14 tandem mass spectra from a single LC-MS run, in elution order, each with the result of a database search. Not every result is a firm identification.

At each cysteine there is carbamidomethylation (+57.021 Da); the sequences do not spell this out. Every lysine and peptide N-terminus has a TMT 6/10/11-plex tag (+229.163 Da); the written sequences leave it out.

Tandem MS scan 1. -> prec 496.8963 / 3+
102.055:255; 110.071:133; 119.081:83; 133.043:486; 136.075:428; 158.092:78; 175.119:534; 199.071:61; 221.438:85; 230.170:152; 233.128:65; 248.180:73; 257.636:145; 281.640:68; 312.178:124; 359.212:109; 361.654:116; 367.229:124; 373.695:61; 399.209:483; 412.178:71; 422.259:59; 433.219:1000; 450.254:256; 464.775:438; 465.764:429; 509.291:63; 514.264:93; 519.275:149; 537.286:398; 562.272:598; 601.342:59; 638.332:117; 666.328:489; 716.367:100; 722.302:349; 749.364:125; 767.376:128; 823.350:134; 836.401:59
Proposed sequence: GYSETCYSHR (prob. 99%)
Protein match: Glycosyltransferase family 2 protein (DQK91_07770, A0A6P1ZHG8)
Species: Oceanidesulfovibrio marinus
Annotated peaks: 175.119 = y1, 312.178 = y2, 399.209 = y3, 562.272 = y4, 281.640 = y4²⁺, 722.302 = y5, 361.654 = y5²⁺, 823.350 = y6, 412.178 = y6²⁺, 450.254 = b2, 537.286 = b3, 666.328 = b4, 767.376 = b5, 158.092 = y1-NH3, 519.275 = b3-H2O, 749.364 = b5-H2O, 422.259 = a2, 509.291 = a3, 638.332 = a4, 102.055 = imm. E, 110.071 = imm. H, 133.043 = imm. C(cam), 136.075 = imm. Y, 230.170 = tag ion

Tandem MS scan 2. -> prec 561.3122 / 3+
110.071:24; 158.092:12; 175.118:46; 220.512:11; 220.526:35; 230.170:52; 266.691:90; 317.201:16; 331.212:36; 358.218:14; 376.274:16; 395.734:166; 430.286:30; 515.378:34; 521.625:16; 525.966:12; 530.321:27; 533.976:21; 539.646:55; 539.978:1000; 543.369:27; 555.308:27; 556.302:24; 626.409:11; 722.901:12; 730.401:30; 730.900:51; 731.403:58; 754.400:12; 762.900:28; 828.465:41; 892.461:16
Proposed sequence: SLIM(ox)SDEEKR (prob. 99%)
Protein match: ATP-dependent zinc metalloprotease FtsH (ftsH, A0ABX6NET4)
Species: Oceanidesulfovibrio marinus
Annotated peaks: 175.118 = y1, 266.691 = y2²⁺, 331.212 = y3²⁺, 395.734 = y4²⁺, 317.201 = b1, 430.286 = b2, 543.369 = b3, 892.461 = b6, 754.400 = b9²⁺, 158.092 = y1-NH3, 626.409 = b4-CH4SO, 828.465 = b6-CH4SO, 515.378 = a3, 539.978 = parent-CH4SO³⁺, 555.308 = parent-H2O³⁺, 230.170 = tag ion

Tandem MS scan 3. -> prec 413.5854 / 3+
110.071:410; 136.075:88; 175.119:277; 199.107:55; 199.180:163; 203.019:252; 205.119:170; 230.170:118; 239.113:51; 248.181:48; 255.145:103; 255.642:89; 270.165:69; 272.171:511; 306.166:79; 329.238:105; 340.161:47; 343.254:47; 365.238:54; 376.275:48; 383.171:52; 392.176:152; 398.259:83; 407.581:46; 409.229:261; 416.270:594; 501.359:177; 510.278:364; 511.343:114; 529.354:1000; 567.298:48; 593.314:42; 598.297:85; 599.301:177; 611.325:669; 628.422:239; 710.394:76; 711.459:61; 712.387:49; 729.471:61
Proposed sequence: VSLVTTHPR (prob. 99%)
Protein match: 4-hydroxythreonine-4-phosphate dehydrogenase PdxA (pdxA, A0ABX6NCI3)
Species: Oceanidesulfovibrio marinus
Annotated peaks: 175.119 = y1, 272.171 = y2, 409.229 = y3, 205.119 = y3²⁺, 510.278 = y4, 255.642 = y4²⁺, 611.325 = y5, 306.166 = y5²⁺, 710.394 = y6, 329.238 = b1, 416.270 = b2, 529.354 = b3, 628.422 = b4, 729.471 = b5, 255.145 = y2-NH3, 593.314 = y5-H2O, 398.259 = b2-H2O, 511.343 = b3-H2O, 711.459 = b5-H2O, 501.359 = a3, 407.581 = parent-H2O³⁺, 239.113 = int(TH), 340.161 = int(TTH), 110.071 = imm. H, 230.170 = tag ion

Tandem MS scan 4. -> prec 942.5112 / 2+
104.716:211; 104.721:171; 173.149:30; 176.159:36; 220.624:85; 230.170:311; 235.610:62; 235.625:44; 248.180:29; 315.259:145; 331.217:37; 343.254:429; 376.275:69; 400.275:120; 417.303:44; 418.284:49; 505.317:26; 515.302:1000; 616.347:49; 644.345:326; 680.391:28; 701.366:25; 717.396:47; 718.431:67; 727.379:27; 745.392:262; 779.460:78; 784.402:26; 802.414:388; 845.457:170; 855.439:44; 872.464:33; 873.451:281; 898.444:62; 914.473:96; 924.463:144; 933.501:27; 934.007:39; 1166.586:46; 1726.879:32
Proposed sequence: TTYSQGLADNVEK (prob. 90%)
Protein match: Branched-chain amino acid ABC transporter substrate-binding protein (DQK91_04950, A0A6P1ZNW6)
Species: Oceanidesulfovibrio marinus
Annotated peaks: 376.275 = y1, 505.317 = y2, 718.431 = y4, 331.217 = b1, 1166.586 = b9, 933.501 = parent-H2O²⁺, 230.170 = tag ion, 934.007 = parent-H2O²⁺ iso1

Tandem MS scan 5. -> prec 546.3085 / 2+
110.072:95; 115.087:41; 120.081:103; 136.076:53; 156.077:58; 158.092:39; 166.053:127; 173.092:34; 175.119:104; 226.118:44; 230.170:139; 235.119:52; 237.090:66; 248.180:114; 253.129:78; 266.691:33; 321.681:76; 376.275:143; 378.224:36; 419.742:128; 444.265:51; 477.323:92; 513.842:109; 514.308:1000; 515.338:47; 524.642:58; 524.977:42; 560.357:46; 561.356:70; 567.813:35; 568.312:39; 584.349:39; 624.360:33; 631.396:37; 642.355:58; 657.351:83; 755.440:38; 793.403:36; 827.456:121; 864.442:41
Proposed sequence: VDVM(ox)LGGR (prob. 90%)
Protein match: ATP-dependent zinc metalloprotease FtsH (ftsH, A0A6P1ZDY7)
Species: Oceanidesulfovibrio marinus
Annotated peaks: 175.119 = y1, 444.265 = b2, 158.092 = y1-NH3, 584.349 = y6-CH4SO, 515.338 = a3, 514.308 = parent-CH4SO²⁺, 230.170 = tag ion

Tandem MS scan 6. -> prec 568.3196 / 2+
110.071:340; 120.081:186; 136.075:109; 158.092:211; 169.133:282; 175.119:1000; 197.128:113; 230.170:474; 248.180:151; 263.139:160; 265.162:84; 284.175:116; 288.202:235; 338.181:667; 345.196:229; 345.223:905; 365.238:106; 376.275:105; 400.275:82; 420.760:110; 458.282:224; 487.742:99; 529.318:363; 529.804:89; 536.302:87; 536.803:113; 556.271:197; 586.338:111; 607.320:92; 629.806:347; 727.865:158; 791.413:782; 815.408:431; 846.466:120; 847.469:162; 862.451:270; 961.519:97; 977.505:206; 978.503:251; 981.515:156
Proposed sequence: GLEFDAVR (prob. 98%)
Protein match: ABC transporter ATP-binding protein (DQK91_19540, A0A6P1ZCY3)
Species: Oceanidesulfovibrio marinus
Annotated peaks: 175.119 = y1, 345.223 = y3, 607.320 = y5, 400.275 = b2, 529.318 = b3, 791.413 = b5, 862.451 = b6, 961.519 = b7, 158.092 = y1-NH3, 120.081 = imm. F, 230.170 = tag ion

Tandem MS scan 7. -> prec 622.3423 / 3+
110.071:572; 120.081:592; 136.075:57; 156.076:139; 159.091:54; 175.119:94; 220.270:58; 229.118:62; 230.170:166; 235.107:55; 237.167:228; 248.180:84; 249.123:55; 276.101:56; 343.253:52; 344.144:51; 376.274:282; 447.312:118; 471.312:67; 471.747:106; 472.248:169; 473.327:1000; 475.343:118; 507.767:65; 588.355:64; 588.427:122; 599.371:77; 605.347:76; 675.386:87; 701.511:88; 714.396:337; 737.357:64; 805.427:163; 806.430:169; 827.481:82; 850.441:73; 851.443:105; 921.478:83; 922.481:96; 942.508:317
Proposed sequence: LQGADIDFTSDPK (prob. 99%)
Protein match: Nucleotide sugar dehydrogenase (DQK91_13895, A0A6P1ZHS2)
Species: Oceanidesulfovibrio marinus
Annotated peaks: 376.274 = y1, 473.327 = y2, 237.167 = y2²⁺, 588.355 = y3, 675.386 = y4, 343.253 = b1, 471.312 = b2, 599.371 = b4, 714.396 = b5, 827.481 = b6, 942.508 = b7, 229.118 = int(DI), 249.123 = int(FT), 344.144 = int(DID), 120.081 = imm. F, 230.170 = tag ion

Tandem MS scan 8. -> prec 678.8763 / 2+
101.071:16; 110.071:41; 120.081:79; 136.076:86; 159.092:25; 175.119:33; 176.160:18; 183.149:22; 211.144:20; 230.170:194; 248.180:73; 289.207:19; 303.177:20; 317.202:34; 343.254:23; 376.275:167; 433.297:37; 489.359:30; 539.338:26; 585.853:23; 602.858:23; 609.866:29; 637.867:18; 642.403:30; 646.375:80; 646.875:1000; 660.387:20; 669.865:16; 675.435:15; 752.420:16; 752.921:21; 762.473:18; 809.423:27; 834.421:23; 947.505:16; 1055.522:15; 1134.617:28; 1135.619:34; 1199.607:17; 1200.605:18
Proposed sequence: SMM(ox)SWLK (prob. 60%); or SM(ox)MSWLK (prob. 30%)
Protein match: Ketol-acid reductoisomerase (NADP(+)) (ilvC, A0A6P1ZGI2)
Species: Oceanidesulfovibrio marinus
Annotated peaks for the first candidate: 376.275 = y1, 489.359 = y2, 675.435 = y3, 762.473 = y4, 317.202 = b1, 289.207 = a1, 646.875 = parent-CH4SO²⁺, 669.865 = parent-H2O²⁺, 159.092 = imm. W, 230.170 = tag ion

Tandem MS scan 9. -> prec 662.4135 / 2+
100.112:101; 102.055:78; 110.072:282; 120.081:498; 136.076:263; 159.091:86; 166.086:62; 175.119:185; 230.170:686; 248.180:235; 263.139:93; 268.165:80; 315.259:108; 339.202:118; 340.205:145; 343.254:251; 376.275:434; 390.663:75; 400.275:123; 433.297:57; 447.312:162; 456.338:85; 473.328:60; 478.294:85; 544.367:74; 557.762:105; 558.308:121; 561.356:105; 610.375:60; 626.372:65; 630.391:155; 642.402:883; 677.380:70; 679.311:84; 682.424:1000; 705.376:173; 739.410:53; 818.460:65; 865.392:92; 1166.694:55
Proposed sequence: LLADPPVTLR (prob. 90%)
Protein match: RNA polymerase sigma factor (DQK91_07275, A0A6P1ZM13)
Species: Oceanidesulfovibrio marinus
Annotated peaks: 175.119 = y1, 682.424 = y6, 343.254 = b1, 456.338 = b2, 642.402 = b4, 315.259 = a1, 230.170 = tag ion

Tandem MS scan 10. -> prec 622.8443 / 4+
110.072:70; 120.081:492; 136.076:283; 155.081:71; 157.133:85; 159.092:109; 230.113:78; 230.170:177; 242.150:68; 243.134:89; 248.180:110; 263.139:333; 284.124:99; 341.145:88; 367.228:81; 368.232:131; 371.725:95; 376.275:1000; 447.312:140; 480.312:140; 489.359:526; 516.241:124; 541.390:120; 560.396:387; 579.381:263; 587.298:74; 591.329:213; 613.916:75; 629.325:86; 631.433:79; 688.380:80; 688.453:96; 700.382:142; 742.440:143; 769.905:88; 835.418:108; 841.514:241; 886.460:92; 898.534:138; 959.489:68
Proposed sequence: HIVYVGPGELEDFDGAAIK (prob. 99%)
Annotated peaks: 376.275 = y1, 489.359 = y2, 560.396 = y3, 631.433 = y4, 688.453 = y5, 367.228 = b1, 480.312 = b2, 579.381 = b3, 742.440 = b4, 371.725 = b4²⁺, 841.514 = b5, 898.534 = b6, 591.329 = b9²⁺, 769.905 = b12²⁺, 155.081 = int(GP), 243.134 = int(EL), 263.139 = int(VY), 284.124 = int(PGE), 341.145 = int(GPGE), 110.072 = imm. H, 120.081 = imm. F, 136.076 = imm. Y, 230.170 = tag ion

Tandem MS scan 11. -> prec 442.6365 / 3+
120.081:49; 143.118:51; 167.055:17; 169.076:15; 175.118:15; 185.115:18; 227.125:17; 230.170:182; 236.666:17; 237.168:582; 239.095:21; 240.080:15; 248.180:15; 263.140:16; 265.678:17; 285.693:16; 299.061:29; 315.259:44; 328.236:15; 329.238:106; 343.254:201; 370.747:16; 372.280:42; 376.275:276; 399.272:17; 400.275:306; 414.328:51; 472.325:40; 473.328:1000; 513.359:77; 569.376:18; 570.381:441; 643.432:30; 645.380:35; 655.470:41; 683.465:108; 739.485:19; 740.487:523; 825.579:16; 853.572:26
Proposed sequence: LVAGIGLPK (prob. 99%)
Annotated peaks: 376.275 = y1, 473.328 = y2, 237.168 = y2²⁺, 643.432 = y4, 343.254 = b1, 513.359 = b3, 570.381 = b4, 683.465 = b5, 740.487 = b6, 853.572 = b7, 739.485 = y5-NH3, 315.259 = a1, 414.328 = a2, 655.470 = a5, 825.579 = a7, 230.170 = tag ion

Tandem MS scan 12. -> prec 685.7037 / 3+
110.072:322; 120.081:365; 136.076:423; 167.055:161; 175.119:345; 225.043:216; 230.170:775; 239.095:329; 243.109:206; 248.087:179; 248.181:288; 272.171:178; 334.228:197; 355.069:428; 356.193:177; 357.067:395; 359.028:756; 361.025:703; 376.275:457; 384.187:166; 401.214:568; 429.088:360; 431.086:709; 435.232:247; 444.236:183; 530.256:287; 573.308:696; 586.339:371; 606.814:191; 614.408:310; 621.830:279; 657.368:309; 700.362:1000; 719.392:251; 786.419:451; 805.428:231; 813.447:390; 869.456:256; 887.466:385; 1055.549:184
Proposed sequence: ENIAETLNQLGIEPER (prob. 99%)
Annotated peaks: 175.119 = y1, 401.214 = y3, 530.256 = y4, 700.362 = y6, 813.447 = y7, 1055.549 = y9, 586.339 = b3, 786.419 = b5, 887.466 = b6, 384.187 = y3-NH3, 869.456 = b6-H2O, 356.193 = int(LNQ), 230.170 = tag ion

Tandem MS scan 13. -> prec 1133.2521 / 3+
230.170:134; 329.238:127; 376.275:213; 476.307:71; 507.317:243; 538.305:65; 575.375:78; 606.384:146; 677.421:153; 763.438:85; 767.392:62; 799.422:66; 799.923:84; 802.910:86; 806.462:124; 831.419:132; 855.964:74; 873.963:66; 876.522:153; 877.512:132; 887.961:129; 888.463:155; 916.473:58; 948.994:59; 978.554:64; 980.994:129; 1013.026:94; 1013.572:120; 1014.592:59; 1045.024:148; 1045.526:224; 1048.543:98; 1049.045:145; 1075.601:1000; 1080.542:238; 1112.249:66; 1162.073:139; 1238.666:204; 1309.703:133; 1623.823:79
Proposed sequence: VFVGMLHGGTGTM(ox)AGLGEQAYPTAEAVMK (prob. 99%)
Protein match: Adenylosuccinate lyase (DQK91_02565, A0A6P1ZM09)
Species: Oceanidesulfovibrio marinus
Annotated peaks: 376.275 = y1, 507.317 = y2, 606.384 = y3, 677.421 = y4, 806.462 = y5, 978.554 = y7, 1075.601 = y8, 538.305 = y8²⁺, 1238.666 = y9, 1309.703 = y10, 1623.823 = y13, 329.238 = b1, 476.307 = b2, 575.375 = b3, 763.438 = b5, 876.522 = b6, 1013.572 = b7, 767.392 = b13²⁺, 802.910 = b14²⁺, 831.419 = b15²⁺, 887.961 = b16²⁺, 916.473 = b17²⁺, 980.994 = b18²⁺, 1045.024 = b19²⁺, 1080.542 = b20²⁺, 1162.073 = b21²⁺, 888.463 = y15-H2O²⁺, 230.170 = tag ion, 1045.526 = b19²⁺ iso1

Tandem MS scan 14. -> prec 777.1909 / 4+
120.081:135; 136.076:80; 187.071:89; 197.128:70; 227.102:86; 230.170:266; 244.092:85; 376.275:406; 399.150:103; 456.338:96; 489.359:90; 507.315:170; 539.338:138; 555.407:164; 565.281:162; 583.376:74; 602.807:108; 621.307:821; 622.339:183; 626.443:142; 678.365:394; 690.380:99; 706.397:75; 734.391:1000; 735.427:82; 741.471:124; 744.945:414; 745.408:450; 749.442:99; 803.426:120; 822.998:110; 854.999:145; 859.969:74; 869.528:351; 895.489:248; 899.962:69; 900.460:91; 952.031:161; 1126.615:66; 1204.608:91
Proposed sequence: LIVADQIADDNPQKPVLM(ox)MYK (prob. 55%); or LIVADQIADDNPQKPVLMM(ox)YK (prob. 35%)
Annotated peaks for the first candidate: 376.275 = y1, 539.338 = y2, 1126.615 = y7, 854.999 = y10²⁺, 456.338 = b2, 555.407 = b3, 626.443 = b4, 741.471 = b5, 869.528 = b6, 822.998 = y10-CH4SO²⁺, 583.376 = int(PQK), 136.076 = imm. Y, 230.170 = tag ion

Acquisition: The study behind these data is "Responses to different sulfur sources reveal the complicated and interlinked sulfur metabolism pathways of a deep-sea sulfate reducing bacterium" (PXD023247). The sample under study is from Oceanidesulfovibrio marinus. A sulfate-reducing bacterium isolated from deep-sea cold seep sediment was grown in sulfate-reducing medium with different added sulfur sources (sulfate, thiosulfate, sulfite, sulfide) or incubated in situ at a cold seep versus the laboratory, and its proteome was compared by TMT-labelled quantitative proteomics. The runs are high-pH reverse-phase fractions of a pooled TMT-labelled peptide mixture. Sample conditions: run type: fraction series; strain: CS1; material: cells. Proteins were subjected to digestion with trypsin. Spectra from Q Exactive Plus, fragmentation method HCD.